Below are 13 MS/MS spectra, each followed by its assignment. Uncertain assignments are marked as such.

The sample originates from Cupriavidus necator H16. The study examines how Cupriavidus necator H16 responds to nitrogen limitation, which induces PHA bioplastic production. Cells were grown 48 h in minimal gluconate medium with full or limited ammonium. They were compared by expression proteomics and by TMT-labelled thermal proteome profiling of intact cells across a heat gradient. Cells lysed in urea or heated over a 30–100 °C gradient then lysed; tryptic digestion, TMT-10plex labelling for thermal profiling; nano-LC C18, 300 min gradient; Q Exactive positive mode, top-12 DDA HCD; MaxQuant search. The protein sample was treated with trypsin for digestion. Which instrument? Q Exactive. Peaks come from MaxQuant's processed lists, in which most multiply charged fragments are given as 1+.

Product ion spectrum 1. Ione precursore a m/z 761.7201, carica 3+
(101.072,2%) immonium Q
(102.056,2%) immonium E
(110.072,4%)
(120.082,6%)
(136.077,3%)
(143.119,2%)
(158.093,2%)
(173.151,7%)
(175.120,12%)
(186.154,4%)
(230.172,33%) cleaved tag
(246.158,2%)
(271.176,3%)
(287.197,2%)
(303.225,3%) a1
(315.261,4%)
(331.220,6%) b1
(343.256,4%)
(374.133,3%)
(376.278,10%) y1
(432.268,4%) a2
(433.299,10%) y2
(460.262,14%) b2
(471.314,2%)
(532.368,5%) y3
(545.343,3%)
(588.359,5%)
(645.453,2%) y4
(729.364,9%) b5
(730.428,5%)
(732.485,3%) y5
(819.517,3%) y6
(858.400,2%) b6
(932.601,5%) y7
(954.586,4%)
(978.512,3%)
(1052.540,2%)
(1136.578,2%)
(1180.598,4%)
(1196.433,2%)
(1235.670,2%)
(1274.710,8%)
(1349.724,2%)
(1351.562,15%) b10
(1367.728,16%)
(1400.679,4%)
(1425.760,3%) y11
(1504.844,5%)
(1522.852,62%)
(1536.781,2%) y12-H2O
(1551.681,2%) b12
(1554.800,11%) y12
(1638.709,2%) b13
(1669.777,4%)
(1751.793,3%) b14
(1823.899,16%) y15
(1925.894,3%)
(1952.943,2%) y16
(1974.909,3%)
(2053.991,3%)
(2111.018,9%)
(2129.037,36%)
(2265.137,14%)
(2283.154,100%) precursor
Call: [TMT6plex]-TEPGDENNQDISSLVGK[TMT6plex] + a sodium ion in place of a proton (+21.982 Da) (site open) (90%)

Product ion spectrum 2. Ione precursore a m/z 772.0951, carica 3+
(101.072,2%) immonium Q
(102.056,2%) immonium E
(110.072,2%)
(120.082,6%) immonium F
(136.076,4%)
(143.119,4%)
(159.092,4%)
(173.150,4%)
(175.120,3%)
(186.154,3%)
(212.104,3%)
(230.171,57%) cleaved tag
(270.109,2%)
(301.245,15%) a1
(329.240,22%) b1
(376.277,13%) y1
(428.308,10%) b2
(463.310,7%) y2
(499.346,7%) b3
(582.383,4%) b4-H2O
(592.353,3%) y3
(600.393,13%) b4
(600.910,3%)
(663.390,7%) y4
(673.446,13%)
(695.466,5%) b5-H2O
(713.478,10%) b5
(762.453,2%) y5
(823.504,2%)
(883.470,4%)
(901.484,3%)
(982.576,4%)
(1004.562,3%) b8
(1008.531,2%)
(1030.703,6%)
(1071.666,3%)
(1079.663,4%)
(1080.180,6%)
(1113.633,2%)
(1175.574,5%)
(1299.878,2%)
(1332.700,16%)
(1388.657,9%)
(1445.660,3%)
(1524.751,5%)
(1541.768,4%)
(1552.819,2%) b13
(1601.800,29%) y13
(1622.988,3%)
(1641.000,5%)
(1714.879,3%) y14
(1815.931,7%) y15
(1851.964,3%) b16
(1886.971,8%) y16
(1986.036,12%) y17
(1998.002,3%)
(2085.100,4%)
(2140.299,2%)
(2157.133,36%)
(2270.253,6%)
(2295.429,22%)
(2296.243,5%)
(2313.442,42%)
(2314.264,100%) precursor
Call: [TMT6plex]-VVATIPGDQAFTTVAESK[TMT6plex] + a sodium ion in place of a proton (+21.982 Da) (site open) (90%)

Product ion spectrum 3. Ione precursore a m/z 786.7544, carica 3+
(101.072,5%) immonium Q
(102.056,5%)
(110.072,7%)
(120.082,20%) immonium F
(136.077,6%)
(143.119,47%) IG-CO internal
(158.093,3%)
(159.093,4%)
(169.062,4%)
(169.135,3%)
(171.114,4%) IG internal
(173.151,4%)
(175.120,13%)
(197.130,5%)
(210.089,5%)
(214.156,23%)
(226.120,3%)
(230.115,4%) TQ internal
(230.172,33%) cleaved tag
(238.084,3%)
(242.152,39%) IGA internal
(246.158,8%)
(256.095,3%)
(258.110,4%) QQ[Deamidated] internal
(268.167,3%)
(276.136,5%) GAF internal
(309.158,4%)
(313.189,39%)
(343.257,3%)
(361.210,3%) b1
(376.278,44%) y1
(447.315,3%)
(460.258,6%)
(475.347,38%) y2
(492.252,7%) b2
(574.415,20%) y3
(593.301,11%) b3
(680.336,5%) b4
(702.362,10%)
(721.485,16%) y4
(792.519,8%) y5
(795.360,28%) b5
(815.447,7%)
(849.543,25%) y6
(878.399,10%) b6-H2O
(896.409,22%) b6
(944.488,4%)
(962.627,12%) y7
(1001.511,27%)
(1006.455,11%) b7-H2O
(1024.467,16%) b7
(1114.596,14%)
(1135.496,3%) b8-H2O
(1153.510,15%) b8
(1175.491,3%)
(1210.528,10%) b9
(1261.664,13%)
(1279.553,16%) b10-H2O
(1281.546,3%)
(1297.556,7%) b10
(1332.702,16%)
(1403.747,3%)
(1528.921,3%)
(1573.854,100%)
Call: [TMT6plex]-MMTSDTQQ[Deamidated]GSVIGAFVVK[TMT6plex] (99%)
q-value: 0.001

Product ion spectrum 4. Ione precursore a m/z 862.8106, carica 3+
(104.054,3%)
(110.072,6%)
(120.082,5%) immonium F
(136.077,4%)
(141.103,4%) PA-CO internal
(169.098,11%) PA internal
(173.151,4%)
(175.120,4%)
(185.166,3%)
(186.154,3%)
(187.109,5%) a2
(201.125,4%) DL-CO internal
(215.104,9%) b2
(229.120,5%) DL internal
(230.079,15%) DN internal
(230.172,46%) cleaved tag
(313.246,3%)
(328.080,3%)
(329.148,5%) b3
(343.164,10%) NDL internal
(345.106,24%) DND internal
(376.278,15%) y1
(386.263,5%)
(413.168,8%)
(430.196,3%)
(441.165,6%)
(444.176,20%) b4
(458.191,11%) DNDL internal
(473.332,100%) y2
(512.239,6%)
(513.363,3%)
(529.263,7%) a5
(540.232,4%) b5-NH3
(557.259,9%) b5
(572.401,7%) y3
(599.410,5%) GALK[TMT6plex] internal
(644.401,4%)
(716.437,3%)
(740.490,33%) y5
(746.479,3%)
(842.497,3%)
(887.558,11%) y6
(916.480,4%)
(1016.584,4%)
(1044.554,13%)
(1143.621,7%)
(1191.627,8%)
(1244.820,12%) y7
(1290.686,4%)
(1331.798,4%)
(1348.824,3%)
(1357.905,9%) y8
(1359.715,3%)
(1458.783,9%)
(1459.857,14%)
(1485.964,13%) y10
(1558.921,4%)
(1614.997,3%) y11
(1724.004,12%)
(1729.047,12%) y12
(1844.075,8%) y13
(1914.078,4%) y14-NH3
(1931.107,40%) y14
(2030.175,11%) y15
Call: VDNDLVSDNEGALK[TMT6plex]FPAVPK[TMT6plex] (99%)
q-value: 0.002

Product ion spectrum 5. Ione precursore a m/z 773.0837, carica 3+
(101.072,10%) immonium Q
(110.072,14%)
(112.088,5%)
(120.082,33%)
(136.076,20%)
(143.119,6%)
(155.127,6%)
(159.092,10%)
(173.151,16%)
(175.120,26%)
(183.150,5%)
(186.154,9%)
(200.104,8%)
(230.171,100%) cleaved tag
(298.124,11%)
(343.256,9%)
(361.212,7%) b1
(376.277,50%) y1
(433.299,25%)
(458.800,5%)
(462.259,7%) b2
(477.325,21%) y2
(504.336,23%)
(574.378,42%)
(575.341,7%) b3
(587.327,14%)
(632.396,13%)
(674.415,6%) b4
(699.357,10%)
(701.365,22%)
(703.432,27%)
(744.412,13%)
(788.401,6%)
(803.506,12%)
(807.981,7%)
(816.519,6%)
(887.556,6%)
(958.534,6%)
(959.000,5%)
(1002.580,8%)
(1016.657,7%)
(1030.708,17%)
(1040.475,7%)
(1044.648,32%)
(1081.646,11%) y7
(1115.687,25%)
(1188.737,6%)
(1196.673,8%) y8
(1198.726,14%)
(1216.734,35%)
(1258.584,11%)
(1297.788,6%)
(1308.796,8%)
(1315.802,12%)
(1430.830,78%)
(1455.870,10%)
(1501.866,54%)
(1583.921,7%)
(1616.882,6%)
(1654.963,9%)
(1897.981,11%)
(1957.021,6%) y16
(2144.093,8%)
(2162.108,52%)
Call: [TMT6plex]-MTIVTSGSDDVIEQITK[TMT6plex] with a sodium ion in place of a proton (+21.982 Da) (unlocalised) (40%)

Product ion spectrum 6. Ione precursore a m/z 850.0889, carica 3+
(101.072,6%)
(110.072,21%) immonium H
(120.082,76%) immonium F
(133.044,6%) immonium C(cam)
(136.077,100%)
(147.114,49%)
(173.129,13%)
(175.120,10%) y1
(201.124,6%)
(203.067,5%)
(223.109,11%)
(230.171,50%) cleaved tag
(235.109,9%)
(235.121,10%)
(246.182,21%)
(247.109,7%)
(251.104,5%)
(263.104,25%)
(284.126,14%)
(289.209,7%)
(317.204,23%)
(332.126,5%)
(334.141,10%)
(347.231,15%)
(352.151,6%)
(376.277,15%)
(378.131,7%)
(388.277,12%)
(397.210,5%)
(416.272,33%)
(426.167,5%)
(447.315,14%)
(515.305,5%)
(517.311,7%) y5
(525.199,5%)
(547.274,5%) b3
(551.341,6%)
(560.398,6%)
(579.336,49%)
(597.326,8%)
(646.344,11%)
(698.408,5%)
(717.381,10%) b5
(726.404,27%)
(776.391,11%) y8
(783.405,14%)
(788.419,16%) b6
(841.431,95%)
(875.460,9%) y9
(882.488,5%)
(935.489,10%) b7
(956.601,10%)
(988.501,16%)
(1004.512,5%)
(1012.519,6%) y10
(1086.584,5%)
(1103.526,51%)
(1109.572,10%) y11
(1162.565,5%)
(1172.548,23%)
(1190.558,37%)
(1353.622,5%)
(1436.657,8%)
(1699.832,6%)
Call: [TMT6plex]-GEMLGAFC[Carbamidomethyl]LTEPHVGSDASALR isolated at M+1 (90%)
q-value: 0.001

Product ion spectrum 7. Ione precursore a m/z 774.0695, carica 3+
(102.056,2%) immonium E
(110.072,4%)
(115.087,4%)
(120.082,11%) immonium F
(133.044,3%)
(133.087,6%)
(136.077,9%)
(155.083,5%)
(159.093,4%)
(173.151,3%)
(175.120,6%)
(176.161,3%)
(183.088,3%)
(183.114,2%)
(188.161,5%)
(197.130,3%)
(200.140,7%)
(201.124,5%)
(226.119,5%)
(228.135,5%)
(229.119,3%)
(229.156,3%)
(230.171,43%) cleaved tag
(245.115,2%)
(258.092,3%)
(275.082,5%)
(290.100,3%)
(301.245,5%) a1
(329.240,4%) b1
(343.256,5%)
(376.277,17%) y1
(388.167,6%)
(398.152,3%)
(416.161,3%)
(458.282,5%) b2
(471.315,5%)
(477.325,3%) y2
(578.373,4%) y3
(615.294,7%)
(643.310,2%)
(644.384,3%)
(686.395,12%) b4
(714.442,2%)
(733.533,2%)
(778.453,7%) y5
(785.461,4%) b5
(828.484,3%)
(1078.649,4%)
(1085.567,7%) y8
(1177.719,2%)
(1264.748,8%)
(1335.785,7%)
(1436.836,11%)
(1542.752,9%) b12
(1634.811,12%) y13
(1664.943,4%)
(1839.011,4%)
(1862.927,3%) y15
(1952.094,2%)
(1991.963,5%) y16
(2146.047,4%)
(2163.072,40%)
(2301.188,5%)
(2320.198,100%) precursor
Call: [TMT6plex]-VEIDVSSFEIGDAETTK[TMT6plex] with a sodium ion in place of a proton (+21.982 Da) (unlocalised) (90%)

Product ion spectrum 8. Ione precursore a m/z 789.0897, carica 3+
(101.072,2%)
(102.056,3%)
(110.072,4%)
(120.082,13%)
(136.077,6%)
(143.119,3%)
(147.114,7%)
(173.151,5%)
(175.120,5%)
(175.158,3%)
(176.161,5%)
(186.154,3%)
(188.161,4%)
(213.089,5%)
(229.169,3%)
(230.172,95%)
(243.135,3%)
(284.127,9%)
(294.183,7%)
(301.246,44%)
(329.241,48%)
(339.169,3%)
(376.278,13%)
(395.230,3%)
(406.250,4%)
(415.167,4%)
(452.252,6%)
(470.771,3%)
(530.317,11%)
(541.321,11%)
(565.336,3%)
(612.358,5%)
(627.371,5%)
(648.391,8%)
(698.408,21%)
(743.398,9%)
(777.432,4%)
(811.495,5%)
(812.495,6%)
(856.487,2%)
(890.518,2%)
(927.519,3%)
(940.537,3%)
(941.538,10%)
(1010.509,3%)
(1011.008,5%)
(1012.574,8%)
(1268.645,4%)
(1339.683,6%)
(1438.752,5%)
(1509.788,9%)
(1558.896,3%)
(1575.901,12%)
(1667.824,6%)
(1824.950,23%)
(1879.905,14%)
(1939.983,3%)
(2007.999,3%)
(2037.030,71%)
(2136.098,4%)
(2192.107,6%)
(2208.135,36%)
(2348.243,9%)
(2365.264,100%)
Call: not identified

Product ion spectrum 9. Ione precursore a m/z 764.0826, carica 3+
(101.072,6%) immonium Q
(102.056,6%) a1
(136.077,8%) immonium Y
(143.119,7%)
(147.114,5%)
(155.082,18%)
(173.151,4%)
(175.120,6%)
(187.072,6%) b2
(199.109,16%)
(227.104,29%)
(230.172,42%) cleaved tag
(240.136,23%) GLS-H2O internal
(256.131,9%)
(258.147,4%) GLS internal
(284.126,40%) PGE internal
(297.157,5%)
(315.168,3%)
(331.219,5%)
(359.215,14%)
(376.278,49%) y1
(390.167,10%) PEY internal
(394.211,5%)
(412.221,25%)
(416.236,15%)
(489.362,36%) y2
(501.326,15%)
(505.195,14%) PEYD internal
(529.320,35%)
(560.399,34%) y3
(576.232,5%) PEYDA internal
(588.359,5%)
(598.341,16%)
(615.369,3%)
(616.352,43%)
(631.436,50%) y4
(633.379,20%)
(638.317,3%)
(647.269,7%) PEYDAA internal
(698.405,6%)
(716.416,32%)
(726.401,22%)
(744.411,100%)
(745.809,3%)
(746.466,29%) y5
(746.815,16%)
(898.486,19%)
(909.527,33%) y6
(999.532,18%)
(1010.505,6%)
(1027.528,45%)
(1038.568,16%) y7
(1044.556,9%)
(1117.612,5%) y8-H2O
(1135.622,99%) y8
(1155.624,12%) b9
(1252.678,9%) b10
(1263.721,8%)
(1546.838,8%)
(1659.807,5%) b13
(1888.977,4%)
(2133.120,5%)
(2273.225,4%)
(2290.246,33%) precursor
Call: EGLSQPGEK[TMT6plex]PEYDAALK[TMT6plex] (99%)
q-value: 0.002

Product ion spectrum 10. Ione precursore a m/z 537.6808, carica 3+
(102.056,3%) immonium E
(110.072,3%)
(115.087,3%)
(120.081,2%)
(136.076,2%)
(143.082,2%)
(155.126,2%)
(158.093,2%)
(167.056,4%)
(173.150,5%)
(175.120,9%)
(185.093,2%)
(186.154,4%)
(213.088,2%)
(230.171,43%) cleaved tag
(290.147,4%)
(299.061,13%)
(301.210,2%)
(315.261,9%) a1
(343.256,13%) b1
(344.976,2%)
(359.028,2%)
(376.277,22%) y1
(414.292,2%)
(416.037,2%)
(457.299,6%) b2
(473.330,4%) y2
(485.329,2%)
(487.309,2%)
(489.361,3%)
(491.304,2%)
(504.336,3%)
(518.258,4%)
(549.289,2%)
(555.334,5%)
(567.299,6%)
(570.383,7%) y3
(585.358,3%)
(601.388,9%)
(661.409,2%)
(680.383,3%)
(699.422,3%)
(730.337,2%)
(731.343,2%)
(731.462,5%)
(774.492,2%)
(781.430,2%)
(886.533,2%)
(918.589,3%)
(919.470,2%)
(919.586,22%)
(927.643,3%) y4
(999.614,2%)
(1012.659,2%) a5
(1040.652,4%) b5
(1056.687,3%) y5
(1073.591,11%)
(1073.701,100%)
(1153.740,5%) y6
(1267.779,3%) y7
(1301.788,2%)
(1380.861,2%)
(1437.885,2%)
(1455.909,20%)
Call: [TMT6plex]-LNPEK[TMT6plex]PPK[TMT6plex] isolated at M+1 (99%)
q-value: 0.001

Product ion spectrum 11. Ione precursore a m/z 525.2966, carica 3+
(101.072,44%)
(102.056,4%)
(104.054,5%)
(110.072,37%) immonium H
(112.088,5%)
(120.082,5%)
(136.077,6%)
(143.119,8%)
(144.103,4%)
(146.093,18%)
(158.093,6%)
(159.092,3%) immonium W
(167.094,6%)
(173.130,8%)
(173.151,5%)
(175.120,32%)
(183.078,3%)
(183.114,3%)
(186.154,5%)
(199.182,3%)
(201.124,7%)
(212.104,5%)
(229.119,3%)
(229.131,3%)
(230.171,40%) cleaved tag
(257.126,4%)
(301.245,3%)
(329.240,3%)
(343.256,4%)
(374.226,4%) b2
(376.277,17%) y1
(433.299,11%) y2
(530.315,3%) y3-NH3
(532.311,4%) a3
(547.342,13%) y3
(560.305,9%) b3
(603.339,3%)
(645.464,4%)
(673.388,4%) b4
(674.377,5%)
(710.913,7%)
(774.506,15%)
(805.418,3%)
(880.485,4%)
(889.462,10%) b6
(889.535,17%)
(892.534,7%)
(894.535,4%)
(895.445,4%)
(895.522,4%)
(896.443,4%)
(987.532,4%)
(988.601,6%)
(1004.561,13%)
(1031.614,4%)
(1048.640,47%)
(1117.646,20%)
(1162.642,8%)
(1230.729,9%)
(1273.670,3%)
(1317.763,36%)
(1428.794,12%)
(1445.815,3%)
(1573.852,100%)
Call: [TMT6plex]-GSWLTDHNGK[TMT6plex] isolated at M+1 (80%)

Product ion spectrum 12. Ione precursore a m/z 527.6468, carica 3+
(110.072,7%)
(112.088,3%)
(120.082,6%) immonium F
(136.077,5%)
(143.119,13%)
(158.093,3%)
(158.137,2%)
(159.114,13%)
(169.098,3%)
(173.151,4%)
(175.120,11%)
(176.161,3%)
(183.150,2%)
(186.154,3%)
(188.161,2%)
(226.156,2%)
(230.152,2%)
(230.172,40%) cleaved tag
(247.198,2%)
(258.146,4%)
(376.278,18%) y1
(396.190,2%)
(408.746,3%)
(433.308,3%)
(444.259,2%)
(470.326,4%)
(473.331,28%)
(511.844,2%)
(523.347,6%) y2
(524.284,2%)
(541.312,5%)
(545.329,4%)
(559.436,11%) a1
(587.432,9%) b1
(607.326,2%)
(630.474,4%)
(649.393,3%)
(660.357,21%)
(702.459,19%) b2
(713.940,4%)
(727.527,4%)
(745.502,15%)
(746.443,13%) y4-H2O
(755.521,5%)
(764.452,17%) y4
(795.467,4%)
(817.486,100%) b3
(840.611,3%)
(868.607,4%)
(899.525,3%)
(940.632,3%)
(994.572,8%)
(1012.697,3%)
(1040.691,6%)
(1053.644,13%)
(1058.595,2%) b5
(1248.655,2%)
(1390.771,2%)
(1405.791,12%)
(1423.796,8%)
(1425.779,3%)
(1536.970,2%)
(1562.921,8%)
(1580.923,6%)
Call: [TMT6plex]-K[TMT6plex]DDP[Oxidation]QFK[TMT6plex] (60%)

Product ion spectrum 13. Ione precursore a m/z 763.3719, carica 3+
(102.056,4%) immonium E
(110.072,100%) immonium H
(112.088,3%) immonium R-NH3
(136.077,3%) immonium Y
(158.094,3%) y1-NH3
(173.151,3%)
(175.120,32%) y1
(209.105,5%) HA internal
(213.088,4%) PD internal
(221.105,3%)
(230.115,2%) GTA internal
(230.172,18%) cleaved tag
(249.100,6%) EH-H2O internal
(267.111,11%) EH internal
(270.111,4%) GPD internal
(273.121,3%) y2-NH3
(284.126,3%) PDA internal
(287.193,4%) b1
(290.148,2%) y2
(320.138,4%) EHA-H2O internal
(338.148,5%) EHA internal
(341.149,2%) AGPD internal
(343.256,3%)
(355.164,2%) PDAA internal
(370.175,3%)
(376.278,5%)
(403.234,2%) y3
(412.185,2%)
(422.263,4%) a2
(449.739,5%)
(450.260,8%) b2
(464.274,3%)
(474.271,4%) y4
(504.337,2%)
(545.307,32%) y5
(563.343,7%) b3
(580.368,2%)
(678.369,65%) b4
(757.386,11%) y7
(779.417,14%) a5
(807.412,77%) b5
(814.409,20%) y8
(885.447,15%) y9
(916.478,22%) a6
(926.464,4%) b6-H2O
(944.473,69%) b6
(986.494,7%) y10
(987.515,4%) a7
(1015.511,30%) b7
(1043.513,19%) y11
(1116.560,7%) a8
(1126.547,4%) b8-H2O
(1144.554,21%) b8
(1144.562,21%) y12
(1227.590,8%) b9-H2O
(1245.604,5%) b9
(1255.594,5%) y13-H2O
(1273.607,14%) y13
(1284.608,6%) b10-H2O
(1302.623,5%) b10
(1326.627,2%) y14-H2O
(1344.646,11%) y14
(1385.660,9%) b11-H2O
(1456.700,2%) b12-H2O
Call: [TMT6plex]-GYIDEHAQ[Deamidated]TGTAGPDAAIDR (99%)
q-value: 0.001